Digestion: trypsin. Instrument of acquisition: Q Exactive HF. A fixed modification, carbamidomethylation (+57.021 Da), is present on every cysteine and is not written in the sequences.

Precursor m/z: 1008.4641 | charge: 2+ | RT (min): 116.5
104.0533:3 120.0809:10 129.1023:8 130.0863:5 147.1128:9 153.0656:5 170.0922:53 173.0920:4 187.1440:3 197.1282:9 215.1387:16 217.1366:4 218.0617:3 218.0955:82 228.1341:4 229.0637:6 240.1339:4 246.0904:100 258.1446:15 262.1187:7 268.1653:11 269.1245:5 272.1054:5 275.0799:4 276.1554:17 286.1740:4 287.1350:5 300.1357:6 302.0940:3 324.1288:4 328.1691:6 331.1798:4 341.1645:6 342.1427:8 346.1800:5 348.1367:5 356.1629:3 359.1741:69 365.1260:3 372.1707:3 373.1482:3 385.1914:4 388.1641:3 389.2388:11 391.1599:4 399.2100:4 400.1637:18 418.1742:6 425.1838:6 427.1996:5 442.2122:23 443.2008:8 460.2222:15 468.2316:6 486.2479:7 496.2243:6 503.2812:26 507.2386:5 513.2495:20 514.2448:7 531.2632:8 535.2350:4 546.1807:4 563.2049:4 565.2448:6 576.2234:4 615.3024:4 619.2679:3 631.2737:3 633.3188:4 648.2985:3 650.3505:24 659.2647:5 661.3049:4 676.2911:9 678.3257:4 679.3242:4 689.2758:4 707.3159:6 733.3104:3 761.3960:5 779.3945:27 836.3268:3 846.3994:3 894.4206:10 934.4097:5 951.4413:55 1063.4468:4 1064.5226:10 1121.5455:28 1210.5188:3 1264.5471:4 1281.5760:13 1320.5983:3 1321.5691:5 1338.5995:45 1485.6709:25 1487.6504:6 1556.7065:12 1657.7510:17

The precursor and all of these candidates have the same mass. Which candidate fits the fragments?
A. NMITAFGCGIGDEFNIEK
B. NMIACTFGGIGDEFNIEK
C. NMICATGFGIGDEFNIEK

Option A. Matched b and y ions per candidate: 20 for A, 13 for B and 13 for C.

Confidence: 99%
Fragment ions: [(104.0533, "imm. M"), (120.0809, "imm. F"), (129.1023, "y1-H2O"), (130.0863, "y1-NH3"), (147.1128, "y1"), (173.0920, "int. TA"), (187.1440, "int. IT-CO"), (197.1282, "int. IT-H2O"), (215.1387, "int. IT"), (218.0955, "a2"), (228.1341, "int. NI"), (229.0637, "b2-NH3"), (246.0904, "b2"), (258.1446, "y2-H2O"), (262.1187, "int. FN"), (268.1653, "int. ITA-H2O"), (275.0799, "int. GCG"), (276.1554, "y2"), (286.1740, "int. ITA"), (328.1691, "int. MIT-H2O"), (331.1798, "a3"), (341.1645, "b3-H2O"), (346.1800, "int. MIT"), (359.1741, "b3"), (365.1260, "int. FGC"), (373.1482, "int. EFN-H2O"), (388.1641, "int. GCGI"), (389.2388, "y3"), (391.1599, "int. EFN"), (442.2122, "b4-H2O"), (460.2222, "b4"), (503.2812, "y4"), (513.2495, "b5-H2O"), (531.2632, "b5"), (633.3188, "y5-NH3"), (650.3505, "y5"), (661.3049, "b6-NH3"), (678.3257, "b6"), (779.3945, "y6"), (894.4206, "y7"), (934.4097, "y8-NH3"), (951.4413, "y8"), (1064.5226, "y9"), (1121.5455, "y10"), (1264.5471, "y11-NH3"), (1281.5760, "y11"), (1320.5983, "y12-H2O"), (1321.5691, "y12-NH3"), (1338.5995, "y12"), (1485.6709, "y13"), (1556.7065, "y14"), (1657.7510, "y15")]